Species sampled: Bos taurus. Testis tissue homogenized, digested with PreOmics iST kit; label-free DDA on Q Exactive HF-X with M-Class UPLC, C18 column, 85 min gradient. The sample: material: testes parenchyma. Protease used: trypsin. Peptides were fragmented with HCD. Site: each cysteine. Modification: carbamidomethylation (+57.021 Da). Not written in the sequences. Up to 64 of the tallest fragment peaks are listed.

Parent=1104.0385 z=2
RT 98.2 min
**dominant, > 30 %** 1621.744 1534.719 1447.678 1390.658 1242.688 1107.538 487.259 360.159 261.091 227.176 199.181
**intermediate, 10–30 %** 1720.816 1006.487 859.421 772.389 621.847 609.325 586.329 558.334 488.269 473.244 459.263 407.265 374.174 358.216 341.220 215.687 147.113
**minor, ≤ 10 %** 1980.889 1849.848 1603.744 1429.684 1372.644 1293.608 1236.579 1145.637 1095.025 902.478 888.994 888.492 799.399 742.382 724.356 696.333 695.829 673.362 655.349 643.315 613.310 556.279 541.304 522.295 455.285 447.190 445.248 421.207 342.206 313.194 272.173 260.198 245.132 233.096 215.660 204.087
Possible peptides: {"LIMEVSSGPGETFSYSDFLK": "secure"}
Mods: none; Elemental formula: C100H151N21O33S; Theoretical neutral mass: 2206.0504 Da; Precursor error: +5.5 ppm; Source protein: Allograft inflammatory factor 1 (AIF1, Q9BDK2); Species: Bos taurus; Measured neutral mass: 2206.062 Da; Residues the ladder does not order: none
Interpreted peaks:
y1+ 147.113
a2+ 199.181
b2+ 227.176
int. ME-CO 233.096
int. IM 245.132
y2+ 260.198
int. ME 261.091
b3+ 358.216
int. MEV 360.159
int. IME 374.174
y3+ 407.265
int. MEVS 447.190
a4+ 459.263
int. IMEV 473.244
b4+ 487.259
y4+ 522.295
a5+ 558.334
b5+ 586.329
y5+ 609.325
b6-H2O+ 655.349
b6+ 673.362
y12++ 695.829
y12++ M+1 696.333
b7-H2O+ 742.382
y6+ 772.389
b8-H2O+ 799.399
y7+ 859.421
y8+ 1006.487
parent-H2O++ 1095.025
y9+ 1107.538
y10+ 1236.579
y11+ 1293.608
y12-H2O+ 1372.644
y12+ 1390.658
y13+ 1447.678
y14+ 1534.719
y15-H2O+ 1603.744
y15+ 1621.744
y16+ 1720.816
y17+ 1849.848
y18+ 1980.889